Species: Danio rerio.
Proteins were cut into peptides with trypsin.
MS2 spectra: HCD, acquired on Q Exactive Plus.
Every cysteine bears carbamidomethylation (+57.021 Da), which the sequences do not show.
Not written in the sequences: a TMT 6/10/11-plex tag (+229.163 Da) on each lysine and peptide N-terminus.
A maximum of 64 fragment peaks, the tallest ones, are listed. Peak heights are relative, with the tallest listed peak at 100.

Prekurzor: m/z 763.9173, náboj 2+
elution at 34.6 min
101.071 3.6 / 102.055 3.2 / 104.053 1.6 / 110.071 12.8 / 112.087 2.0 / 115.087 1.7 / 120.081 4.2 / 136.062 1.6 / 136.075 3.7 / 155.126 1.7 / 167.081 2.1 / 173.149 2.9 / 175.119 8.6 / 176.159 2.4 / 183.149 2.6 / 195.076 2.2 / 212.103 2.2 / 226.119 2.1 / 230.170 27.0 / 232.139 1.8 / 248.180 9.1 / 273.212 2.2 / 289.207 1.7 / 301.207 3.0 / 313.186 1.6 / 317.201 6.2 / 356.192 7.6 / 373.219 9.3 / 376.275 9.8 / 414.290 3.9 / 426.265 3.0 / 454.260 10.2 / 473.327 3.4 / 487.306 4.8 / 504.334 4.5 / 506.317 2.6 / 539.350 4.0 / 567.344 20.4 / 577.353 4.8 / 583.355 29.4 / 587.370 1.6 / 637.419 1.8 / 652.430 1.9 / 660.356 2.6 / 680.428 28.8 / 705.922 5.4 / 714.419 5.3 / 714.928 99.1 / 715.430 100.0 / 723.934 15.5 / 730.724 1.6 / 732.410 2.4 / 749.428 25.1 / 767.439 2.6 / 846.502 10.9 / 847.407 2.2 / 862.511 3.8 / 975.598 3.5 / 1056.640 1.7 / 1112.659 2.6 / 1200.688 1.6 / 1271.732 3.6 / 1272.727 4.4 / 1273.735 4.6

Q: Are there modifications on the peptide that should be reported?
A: Yes, the peptide is modified: phosphorylation on S6.

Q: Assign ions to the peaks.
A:
110.071  immonium H
112.087  immonium R-NH3
175.119  y1
230.170  whole tag
289.207  a1
317.201  b1
356.192  y3-NH3
373.219  y3
426.265  a2
454.260  b2
539.350  a3
567.344  b3
577.353  b9-H3PO4++
583.355  y5
652.430  a4
680.428  b4
714.928  precursor-H3PO4++
715.430  precursor-H3PO4++ isotope
749.428  y7-H3PO4
846.502  b6-H3PO4
847.407  y7
862.511  y8-H3PO4
975.598  y9-H3PO4
1056.640  b8-H3PO4
1112.659  y10-H3PO4

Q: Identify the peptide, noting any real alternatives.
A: SHLIPS[+79.9663]PLPTR (0.99)

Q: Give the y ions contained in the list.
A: y1, y3, y5 and y7.

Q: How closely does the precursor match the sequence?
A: The error is -1.3 ppm relative to the theoretical m/z of 763.9183.